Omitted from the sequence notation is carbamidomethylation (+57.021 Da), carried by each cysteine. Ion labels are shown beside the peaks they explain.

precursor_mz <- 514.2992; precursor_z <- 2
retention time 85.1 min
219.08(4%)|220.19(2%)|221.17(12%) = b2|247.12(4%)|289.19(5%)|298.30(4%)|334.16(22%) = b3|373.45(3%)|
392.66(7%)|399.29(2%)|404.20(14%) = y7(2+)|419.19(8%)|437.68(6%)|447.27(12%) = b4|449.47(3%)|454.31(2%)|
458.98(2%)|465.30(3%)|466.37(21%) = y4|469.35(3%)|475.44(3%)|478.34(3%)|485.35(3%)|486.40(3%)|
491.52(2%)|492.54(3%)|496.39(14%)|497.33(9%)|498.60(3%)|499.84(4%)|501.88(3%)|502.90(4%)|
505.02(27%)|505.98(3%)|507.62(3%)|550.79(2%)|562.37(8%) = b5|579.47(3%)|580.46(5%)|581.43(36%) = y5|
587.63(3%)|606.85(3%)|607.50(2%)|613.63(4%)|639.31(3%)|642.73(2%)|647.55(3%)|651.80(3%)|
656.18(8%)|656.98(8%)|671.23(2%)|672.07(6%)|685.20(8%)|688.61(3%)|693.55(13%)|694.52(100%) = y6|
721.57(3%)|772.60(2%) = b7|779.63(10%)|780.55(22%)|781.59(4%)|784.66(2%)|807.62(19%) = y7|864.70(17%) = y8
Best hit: YGIIDPLTK(+8) [very high]
Formula: C42[13C]6H78N8[15N]2O14; Theoretical neutral mass: 1026.5841 Da; Precursor mass error: -0.2 ppm; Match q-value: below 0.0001; From protein: UTP--glucose-1-phosphate uridylyltransferase (gtaB, Q99RD4)

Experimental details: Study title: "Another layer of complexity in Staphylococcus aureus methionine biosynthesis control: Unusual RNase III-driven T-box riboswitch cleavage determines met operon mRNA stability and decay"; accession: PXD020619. Species of origin: Staphylococcus aureus subsp. aureus str. Newman. Cleavage enzyme: trypsin. Precursor fragmentation: CID. Expect fragment mass errors of up to 0.5 m/z.